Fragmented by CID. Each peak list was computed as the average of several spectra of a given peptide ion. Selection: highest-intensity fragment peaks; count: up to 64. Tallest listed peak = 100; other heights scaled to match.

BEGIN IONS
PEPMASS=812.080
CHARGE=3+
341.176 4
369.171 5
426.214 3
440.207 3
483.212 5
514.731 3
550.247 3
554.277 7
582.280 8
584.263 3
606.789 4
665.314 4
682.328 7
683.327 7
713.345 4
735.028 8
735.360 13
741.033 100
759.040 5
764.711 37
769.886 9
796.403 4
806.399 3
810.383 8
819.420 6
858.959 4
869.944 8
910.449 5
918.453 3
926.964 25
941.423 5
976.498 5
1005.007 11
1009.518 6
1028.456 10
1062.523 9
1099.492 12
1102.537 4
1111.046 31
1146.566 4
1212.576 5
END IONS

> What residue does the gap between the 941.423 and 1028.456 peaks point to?
Taking the difference yields 87.033, in agreement with serine (S), residue mass 87.032.

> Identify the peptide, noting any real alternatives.
AAAPDGVNTVLNVIASMQQQNHR - 99%

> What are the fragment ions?
- int(PDGV), 369.171
- y3, 426.214
- b6, 483.212
- y8++, 514.731
- y9++, 550.247
- y4, 554.277
- b7, 582.280
- int(PDGVNT), 584.263
- y10++, 606.789
- y5, 682.328
- y12++, 713.345
- y20+++, 741.033
- y21+++, 764.711
- y13++, 769.886
- precursor-NH3+++, 806.399
- y6, 810.383
- y14++, 819.420
- y15++, 869.944
- y16-NH3++, 918.453
- y16++, 926.964
- y7, 941.423
- y17++, 976.498
- y18++, 1005.007
- b11, 1009.518
- y8, 1028.456
- y19++, 1062.523
- y9, 1099.492
- y20-NH3++, 1102.537
- y20++, 1111.046
- y21++, 1146.566
- y10, 1212.576